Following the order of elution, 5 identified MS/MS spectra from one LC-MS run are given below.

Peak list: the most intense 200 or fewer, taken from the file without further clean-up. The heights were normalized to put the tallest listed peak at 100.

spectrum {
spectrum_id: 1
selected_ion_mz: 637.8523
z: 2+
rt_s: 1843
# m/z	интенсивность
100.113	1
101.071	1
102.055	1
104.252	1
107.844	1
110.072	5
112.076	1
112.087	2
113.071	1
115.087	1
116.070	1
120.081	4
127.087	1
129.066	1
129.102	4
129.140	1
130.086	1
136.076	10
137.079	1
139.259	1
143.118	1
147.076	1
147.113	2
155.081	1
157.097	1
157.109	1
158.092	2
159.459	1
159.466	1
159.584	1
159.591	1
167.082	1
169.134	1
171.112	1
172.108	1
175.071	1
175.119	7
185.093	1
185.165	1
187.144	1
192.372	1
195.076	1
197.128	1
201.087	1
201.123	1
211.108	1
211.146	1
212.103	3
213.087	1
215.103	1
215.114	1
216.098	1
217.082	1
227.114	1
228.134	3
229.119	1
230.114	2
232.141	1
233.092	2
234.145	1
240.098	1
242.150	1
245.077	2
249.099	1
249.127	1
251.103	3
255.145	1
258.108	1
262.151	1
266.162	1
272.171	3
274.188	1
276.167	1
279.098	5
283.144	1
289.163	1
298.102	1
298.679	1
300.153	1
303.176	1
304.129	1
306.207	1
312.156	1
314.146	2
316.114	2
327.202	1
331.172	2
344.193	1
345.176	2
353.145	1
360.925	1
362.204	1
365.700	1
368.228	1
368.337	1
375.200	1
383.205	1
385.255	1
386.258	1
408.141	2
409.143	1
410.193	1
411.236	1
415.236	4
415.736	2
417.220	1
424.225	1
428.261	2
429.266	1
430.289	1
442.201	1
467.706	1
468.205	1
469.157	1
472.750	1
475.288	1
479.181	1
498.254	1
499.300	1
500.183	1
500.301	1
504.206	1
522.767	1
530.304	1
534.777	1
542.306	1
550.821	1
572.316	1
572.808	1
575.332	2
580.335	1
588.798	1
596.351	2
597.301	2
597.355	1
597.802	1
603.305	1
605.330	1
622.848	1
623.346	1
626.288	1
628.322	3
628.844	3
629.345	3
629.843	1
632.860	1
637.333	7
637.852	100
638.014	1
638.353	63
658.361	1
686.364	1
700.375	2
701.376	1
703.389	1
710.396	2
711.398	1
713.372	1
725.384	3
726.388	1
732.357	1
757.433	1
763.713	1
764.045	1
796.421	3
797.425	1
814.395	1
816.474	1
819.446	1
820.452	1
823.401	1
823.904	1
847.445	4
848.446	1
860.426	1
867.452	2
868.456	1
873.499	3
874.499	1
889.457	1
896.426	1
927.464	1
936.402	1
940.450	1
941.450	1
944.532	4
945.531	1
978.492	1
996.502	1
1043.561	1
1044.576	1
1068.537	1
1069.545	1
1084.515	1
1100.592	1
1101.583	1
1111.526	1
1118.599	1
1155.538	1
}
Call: SSRAGLQFPVGR
Conf.: confident
PTMs: none
Formula: C55H91N19O16
Share of listed intensity explained: 59%
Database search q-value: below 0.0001
Neutral mass: 1273.690 Da
Order not shown by the fragments: none
Fragment assignments:
101.071 Imm-Q
112.087 Imm-R-NH3
120.081 Imm-F
147.076 a(2)
157.109 y(1)-H2O
158.092 y(1)-NH3
175.071 b(2)
175.119 y(1)
215.114 y(2)-NH3
232.141 y(2)
242.150 int AGL
303.176 a(3)
314.146 b(3)-NH3
331.172 b(3)
411.236 y(4)-NH3
424.225 b(8)++
428.261 y(4)
429.266 y(4) 13C
442.201 b(5)-NH3
472.750 b(9)++
542.306 y(10)-NH3++
550.821 y(10)++
572.316 b(6)
575.332 y(5)
628.844 precursor-H2O++
629.345 precursor-H2O++ 13C
629.843 precursor-H2O++ 13C2
637.852 precursor++
638.353 precursor++ 13C
686.364 y(6)-NH3
700.375 b(7)
701.376 b(7) 13C
703.389 y(6)
816.474 y(7)
819.446 a(8)
820.452 a(8) 13C
847.445 b(8)
848.446 b(8) 13C
873.499 y(8)
874.499 y(8) 13C
927.464 b(9)-NH3
944.532 y(9)
945.531 y(9) 13C
1043.561 b(10)
1100.592 b(11)

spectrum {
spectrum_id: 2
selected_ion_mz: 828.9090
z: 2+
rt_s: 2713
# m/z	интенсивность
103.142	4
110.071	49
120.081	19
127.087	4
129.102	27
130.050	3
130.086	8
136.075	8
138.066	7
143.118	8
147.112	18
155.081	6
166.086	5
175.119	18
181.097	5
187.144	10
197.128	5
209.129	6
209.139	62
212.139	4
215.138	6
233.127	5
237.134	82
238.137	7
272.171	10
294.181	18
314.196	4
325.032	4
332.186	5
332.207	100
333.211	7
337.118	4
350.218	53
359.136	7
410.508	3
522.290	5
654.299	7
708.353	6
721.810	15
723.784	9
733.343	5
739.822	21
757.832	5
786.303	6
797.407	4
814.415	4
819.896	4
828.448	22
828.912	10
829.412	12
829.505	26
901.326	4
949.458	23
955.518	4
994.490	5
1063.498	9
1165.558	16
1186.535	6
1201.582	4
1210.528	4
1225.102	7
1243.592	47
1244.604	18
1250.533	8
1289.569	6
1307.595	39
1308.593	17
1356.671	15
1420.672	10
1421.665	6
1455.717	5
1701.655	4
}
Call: HVIPM(+15.99)NPNTDDLFK
Conf.: confident
PTMs: oxidation on M5
Formula: C73H113N19O23S
Share of listed intensity explained: 67%
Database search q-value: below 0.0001
Protein's organism: Homo sapiens
Neutral mass: 1655.803 Da
Order not shown by the fragments: H1-V2, P7-D10
Fragment assignments:
110.071 Imm-H
120.081 Imm-F
129.102 y(1)-H2O
130.086 y(1)-NH3
147.112 y(1)
209.139 a(2)
237.134 b(2)
238.137 b(2) 13C
294.181 y(2)
332.207 b(3)-H2O
333.211 b(3)-H2O 13C
350.218 b(3)
359.136 int PM(+15.99)N
522.290 y(4)
654.299 y(11)++
708.353 b(6)
819.896 precursor-H2O++
949.458 y(8)
1063.498 y(9)
1210.528 y(10)
1243.592 y(11)-CH4SO
1244.604 y(11)-CH4SO 13C
1250.533 b(11)
1289.569 y(11)-H2O
1307.595 y(11)
1308.593 y(11) 13C
1356.671 y(12)-CH4SO
1420.672 y(12)
1421.665 y(12) 13C

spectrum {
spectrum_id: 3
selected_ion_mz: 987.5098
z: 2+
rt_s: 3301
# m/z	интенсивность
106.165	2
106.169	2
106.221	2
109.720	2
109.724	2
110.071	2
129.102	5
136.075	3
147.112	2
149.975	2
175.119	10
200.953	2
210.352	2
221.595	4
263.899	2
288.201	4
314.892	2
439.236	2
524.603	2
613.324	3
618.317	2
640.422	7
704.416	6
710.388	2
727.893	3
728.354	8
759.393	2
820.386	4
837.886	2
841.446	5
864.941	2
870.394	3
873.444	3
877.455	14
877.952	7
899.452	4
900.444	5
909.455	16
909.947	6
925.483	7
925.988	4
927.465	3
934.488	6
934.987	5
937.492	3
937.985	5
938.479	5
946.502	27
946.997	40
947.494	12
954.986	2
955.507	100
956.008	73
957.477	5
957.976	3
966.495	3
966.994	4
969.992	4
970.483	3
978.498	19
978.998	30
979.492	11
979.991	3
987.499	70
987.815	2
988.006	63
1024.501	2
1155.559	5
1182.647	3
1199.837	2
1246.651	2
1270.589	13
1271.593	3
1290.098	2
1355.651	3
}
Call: VEVERDNLAEDIM(+15.99)RLR
Conf.: confident
PTMs: oxidation on M13
Formula: C81H140N26O29S
Share of listed intensity explained: 65%
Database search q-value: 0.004
Protein's organism: Homo sapiens
Neutral mass: 1973.005 Da
Order not shown by the fragments: V3-E4, N7-E10, I12-R14
Fragment assignments:
175.119 y(1)
288.201 y(2)
613.324 b(5)
640.422 y(5)-CH4SO
704.416 y(5)
728.354 b(6)
759.393 y(12)++
841.446 y(14)-CH4SO++
864.941 y(14)-NH3++
873.444 y(14)++
900.444 b(15)++
937.985 y(15)++
938.479 y(15)++ 13C
955.507 precursor-CH4SO++
956.008 precursor-CH4SO++ 13C
978.498 precursor-H2O++
978.998 precursor-NH3++
979.492 precursor-NH3++ 13C
979.991 precursor-NH3++ 13C2
987.499 precursor++
988.006 precursor++ 13C
1155.559 b(10)
1182.647 y(10)-CH4SO
1246.651 y(10)
1270.589 b(11)
1271.593 b(11) 13C

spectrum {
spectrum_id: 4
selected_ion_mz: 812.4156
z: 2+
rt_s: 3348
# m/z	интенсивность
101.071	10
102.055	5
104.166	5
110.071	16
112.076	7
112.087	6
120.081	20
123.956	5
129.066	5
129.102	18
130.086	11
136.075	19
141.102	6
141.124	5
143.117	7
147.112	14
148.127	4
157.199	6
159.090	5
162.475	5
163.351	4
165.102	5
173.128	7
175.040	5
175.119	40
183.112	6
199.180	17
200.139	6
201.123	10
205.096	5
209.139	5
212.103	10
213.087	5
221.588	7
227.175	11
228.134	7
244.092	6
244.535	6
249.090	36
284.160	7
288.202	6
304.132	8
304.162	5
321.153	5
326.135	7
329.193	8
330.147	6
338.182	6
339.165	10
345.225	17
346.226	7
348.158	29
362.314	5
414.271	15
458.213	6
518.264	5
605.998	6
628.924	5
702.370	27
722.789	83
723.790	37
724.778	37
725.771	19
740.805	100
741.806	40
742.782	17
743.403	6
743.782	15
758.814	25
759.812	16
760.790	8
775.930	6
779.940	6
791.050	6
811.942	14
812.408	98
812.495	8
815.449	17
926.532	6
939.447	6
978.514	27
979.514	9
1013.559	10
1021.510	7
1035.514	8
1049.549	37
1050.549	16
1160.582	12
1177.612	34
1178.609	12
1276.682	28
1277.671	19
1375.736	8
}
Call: M(+15.99)TVVQAYIGGIHYR
Conf.: fairly confident
PTMs: oxidation on M1
Formula: C73H114N20O20S
Share of listed intensity explained: 31%
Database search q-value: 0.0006
Protein's organism: Homo sapiens
Neutral mass: 1622.817 Da
Order not shown by the fragments: M1-T2, G9-H12
Fragment assignments:
101.071 Imm-Q
110.071 Imm-H
112.087 Imm-R-NH3
136.075 Imm-Y
175.119 y(1)
228.134 int IGG
249.090 b(2)
284.160 b(3)-CH4SO
321.153 y(2)-NH3
330.147 b(3)-H2O
338.182 y(2)
348.158 b(3)
458.213 y(3)-NH3
702.370 y(6)
815.449 y(7)
978.514 y(8)
979.514 y(8) 13C
1049.549 y(9)
1050.549 y(9) 13C
1160.582 y(10)-NH3
1177.612 y(10)
1178.609 y(10) 13C
1276.682 y(11)
1375.736 y(12)

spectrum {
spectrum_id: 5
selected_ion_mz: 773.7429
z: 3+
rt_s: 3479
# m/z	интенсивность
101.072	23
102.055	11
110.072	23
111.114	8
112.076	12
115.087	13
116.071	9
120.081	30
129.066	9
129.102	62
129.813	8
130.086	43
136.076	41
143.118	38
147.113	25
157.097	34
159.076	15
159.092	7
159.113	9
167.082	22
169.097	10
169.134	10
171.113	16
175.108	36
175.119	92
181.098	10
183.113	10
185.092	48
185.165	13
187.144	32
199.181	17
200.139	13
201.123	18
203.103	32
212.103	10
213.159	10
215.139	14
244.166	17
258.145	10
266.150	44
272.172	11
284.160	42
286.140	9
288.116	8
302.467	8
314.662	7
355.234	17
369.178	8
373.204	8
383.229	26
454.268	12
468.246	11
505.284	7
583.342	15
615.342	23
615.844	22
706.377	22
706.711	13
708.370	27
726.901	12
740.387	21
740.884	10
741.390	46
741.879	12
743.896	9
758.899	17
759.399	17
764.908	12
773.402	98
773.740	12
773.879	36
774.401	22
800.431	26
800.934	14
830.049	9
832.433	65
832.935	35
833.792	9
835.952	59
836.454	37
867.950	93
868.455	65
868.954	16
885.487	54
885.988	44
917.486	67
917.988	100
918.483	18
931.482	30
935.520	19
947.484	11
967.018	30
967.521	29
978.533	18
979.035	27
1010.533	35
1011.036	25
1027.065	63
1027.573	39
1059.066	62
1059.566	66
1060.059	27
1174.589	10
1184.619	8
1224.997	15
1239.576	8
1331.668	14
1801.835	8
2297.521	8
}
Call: TTPSVVAFTADGERLVGM(+15.99)PAKR
Conf.: fairly confident
PTMs: oxidation on M18
Formula: C100H167N29O32S
Share of listed intensity explained: 61%
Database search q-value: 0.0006
Protein's organism: Homo sapiens
Neutral mass: 2318.207 Da
Order not shown by the fragments: A10-D11, G12-K21
Fragment assignments:
102.055 Imm-E
120.081 Imm-F
175.108 a(2)
175.119 y(1)
185.092 b(2)-H2O
203.103 b(2)
266.150 int PSV-H2O
284.160 int PSV
286.140 int TPS
288.116 int TAD
369.178 b(4)-H2O
383.229 int PSVV
454.268 int PSVVA
468.246 b(5)-H2O
583.342 y(11)-CH4SO++
615.342 y(11)++
615.844 y(11)++ 13C
706.377 y(20)+++
706.711 y(20)+++ 13C
708.370 y(13)++
726.901 y(14)-CH4SO++
758.899 y(14)++
759.399 y(14)++ 13C
773.740 precursor+++
800.431 y(15)-CH4SO++
800.934 y(15)-CH4SO++ 13C
832.433 y(15)++
832.935 y(15)++ 13C
835.952 y(16)-CH4SO++
836.454 y(16)-CH4SO++ 13C
867.950 y(16)++
868.455 y(16)++ 13C
868.954 y(16)++ 13C2
885.487 y(17)-CH4SO++
885.988 y(17)-CH4SO++ 13C
917.486 y(17)++
917.988 y(17)++ 13C
918.483 y(17)++ 13C2
967.018 y(18)++
967.521 y(18)++ 13C
978.533 y(19)-CH4SO++
979.035 y(19)-CH4SO++ 13C
1010.533 y(19)++
1011.036 y(19)++ 13C
1027.065 y(20)-CH4SO++
1027.573 y(20)-CH4SO++ 13C
1059.066 y(20)++
1059.566 y(20)++ 13C
1060.059 y(20)++ 13C2

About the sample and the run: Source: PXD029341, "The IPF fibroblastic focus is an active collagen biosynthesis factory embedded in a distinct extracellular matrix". The specimen is from Homo sapiens. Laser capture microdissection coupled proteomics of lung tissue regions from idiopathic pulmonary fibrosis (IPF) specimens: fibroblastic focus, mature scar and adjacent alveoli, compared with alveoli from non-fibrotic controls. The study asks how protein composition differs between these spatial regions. Experimental condition: material: lung tissue, laser capture microdissected; clinical group: non-fibrotic control. The digest was prepared with trypsin. The measurements used Q Exactive HF as the mass spectrometer and HCD for fragmentation.